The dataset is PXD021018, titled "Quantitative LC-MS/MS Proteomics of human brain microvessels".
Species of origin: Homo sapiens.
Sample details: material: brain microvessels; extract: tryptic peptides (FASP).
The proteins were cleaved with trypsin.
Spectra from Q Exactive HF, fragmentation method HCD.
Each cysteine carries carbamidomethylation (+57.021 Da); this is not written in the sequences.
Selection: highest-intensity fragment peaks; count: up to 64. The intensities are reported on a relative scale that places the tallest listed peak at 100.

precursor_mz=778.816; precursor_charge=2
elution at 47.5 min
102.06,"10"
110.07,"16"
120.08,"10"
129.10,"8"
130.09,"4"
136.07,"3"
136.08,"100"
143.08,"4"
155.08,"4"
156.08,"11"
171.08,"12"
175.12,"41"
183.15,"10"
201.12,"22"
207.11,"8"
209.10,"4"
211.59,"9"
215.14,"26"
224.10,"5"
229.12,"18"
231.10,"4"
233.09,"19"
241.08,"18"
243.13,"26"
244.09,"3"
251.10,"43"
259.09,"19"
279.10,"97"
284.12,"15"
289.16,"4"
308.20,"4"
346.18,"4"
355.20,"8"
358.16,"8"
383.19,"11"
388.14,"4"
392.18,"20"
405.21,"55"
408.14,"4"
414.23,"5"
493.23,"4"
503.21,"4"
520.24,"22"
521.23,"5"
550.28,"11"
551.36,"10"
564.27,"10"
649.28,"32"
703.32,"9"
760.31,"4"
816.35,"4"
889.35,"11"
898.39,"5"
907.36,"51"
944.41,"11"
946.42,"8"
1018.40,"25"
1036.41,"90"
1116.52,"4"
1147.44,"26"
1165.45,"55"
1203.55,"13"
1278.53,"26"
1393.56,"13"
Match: YDLEEEEEDTER, probability 99%
Modified residues: none; Molecular formula: C63H93N15O31; Monoisotopic mass: 1555.6162 Da; Share of listed intensity explained: 77%; Backbone bonds with an ion: 9 of 11; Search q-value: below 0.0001; Source protein: Laminin subunit alpha-2 (LAMA2, P24043); Protein positions: 608-619; Taxon: Homo sapiens; Measured neutral mass: 1555.617 Da; Order not shown by the fragments: T10-E11
Matched peaks:
136.08	imm Y
279.10	b2
1036.41	y8
405.21	y3
1165.45	y9
907.36	y7
251.10	a2
175.12	y1
649.28	y5
215.14	int LE-CO
1278.53	y10
1147.44	y9-H2O
243.13	int LE
1018.40	y8-H2O
201.12	int DL-CO
520.24	y4
392.18	b3
259.09	int EE
241.08	int EE-H2O
229.12	int DL
1393.56	y11
889.35	y7-H2O
102.06	imm E
358.16	int DLE
521.23	b4
760.31	y6-H2O
493.23	a4
388.14	int EEE
231.10	int TE
503.21	b4-H2O